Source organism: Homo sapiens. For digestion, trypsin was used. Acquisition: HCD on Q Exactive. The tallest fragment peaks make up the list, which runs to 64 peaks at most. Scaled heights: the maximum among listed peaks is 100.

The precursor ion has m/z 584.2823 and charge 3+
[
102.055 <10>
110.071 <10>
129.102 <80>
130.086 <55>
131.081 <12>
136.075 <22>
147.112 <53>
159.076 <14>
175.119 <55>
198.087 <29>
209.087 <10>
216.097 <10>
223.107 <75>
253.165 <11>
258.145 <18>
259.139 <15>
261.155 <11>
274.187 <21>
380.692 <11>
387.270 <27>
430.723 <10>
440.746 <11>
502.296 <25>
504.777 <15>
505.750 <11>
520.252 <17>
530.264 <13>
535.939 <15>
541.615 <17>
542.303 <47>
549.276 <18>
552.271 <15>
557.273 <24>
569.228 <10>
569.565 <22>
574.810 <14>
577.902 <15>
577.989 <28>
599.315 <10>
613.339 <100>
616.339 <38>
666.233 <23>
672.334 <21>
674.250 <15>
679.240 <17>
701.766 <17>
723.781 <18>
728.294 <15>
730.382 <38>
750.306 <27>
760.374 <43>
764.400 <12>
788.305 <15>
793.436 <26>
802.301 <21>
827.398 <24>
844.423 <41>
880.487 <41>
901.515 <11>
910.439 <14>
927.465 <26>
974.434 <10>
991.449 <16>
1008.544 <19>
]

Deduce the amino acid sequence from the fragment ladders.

The precursor at m/z 584.2823, charge 3+, has a neutral mass of 1749.825 Da.

y series (read from the C-terminus; start 19.018, water plus a proton):
y1 175.119: +156.101 = R
y2 274.187: +99.068 = V
y3 387.270: +113.083 = L/I
y4 502.296: +115.026 = D
y5 616.339: +114.043 = N
y6 730.382: +114.043 = N
y7 844.423: +114.041 = N
Spacing between the final y ion and MH+: 906.41 = an unread stretch

The b series is read from the N-terminus and starts from a proton (1.007):
b? 542.303: +541.296 = an unread stretch
b? 613.339: +71.036 = A
b? 760.374: +147.035 = M(+15.99)

Between the cleavages of b 760.374 and y 844.423, by the precursor mass: 147.04 = M(+15.99)

Putting the steps together: [541.296]AM[+15.9949]M[+15.9949]NNNDLVR. This is not a full sequence. Each L may be isoleucine.

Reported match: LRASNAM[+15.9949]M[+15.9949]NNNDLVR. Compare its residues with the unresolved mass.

LRASN weighs 541.297, for the gap of 541.296.
Calculated mass 1749.825 Da; observed 1749.825 Da.

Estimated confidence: very high
Fragment assignments: 175.119 is y1, 253.165 is b2-NH3, 274.187 is y2, 380.692 is b7 2+, 387.270 is y3, 502.296 is y4, 542.303 is b5, 599.315 is y5-NH3, 613.339 is b6, 616.339 is y5, 730.382 is y6, 760.374 is b7, 827.398 is y7-NH3, 844.423 is y7, 927.465 is y8-CH4SO, 974.434 is y8-NH3